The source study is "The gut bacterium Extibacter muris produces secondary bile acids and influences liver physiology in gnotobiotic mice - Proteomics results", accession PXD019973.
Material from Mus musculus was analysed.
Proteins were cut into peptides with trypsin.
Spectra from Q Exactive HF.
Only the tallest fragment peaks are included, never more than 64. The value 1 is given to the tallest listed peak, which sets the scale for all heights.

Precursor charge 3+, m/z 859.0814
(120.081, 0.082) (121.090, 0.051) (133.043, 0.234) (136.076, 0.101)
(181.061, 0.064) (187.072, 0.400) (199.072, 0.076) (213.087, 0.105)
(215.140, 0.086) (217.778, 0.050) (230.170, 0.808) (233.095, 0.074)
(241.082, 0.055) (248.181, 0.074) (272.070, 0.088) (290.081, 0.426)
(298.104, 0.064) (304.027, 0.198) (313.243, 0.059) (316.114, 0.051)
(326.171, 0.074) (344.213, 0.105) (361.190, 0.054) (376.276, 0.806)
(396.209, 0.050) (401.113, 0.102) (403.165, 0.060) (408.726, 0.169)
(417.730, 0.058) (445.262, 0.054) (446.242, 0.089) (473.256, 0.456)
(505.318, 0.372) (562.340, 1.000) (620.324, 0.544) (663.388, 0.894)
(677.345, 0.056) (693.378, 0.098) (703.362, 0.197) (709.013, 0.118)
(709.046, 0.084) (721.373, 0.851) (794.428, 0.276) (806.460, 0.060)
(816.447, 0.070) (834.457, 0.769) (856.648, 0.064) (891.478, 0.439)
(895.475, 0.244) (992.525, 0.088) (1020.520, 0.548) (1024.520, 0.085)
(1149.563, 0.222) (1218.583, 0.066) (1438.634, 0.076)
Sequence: (tmt)-NEFTLGEEC(cam)ELETMTGEK(tmt) (99%)
Modified residues: a TMT 6/10/11-plex tag on the N-terminus, carbamidomethylation on C9 and a TMT 6/10/11-plex tag on K18 | Share of listed intensity explained: 85% | Source protein: Fatty acid-binding protein, liver (Fabp1, P12710) | Residues the ladder does not order: C9-E10
Matched peaks:
(120.081, 0.082) [imm(F)] (121.090, 0.051) [unassigned] (133.043, 0.234) [imm(C(cam))] (136.076, 0.101) [unassigned]
(181.061, 0.064) [unassigned] (187.072, 0.400) [internal GE] (199.072, 0.076) [unassigned] (213.087, 0.105) [unassigned]
(215.140, 0.086) [internal TL] (217.778, 0.050) [unassigned] (230.170, 0.808) [tag ion] (233.095, 0.074) [internal TM]
(241.082, 0.055) [unassigned] (248.181, 0.074) [unassigned] (272.070, 0.088) [internal EC(cam)-H2O] (290.081, 0.426) [internal EC(cam)]
(298.104, 0.064) [internal GEE-H2O] (304.027, 0.198) [unassigned] (313.243, 0.059) [unassigned] (316.114, 0.051) [internal GEE]
(326.171, 0.074) [unassigned] (344.213, 0.105) [b1+] (361.190, 0.054) [unassigned] (376.276, 0.806) [y1+]
(396.209, 0.050) [unassigned] (401.113, 0.102) [unassigned] (403.165, 0.060) [internal C(cam)EL] (408.726, 0.169) [unassigned]
(417.730, 0.058) [unassigned] (445.262, 0.054) [a2+] (446.242, 0.089) [unassigned] (473.256, 0.456) [b2+]
(505.318, 0.372) [y2+] (562.340, 1.000) [y3+] (620.324, 0.544) [b3+] (663.388, 0.894) [y4+]
(677.345, 0.056) [unassigned] (693.378, 0.098) [a4+] (703.362, 0.197) [b4-H2O+] (709.013, 0.118) [unassigned]
(709.046, 0.084) [unassigned] (721.373, 0.851) [b4+] (794.428, 0.276) [y5+] (806.460, 0.060) [a5+]
(816.447, 0.070) [b5-H2O+] (834.457, 0.769) [b5+] (856.648, 0.064) [unassigned] (891.478, 0.439) [b6+]
(895.475, 0.244) [y6+] (992.525, 0.088) [a7+] (1020.520, 0.548) [b7+] (1024.520, 0.085) [y7+]
(1149.563, 0.222) [b8+] (1218.583, 0.066) [unassigned] (1438.634, 0.076) [b10+]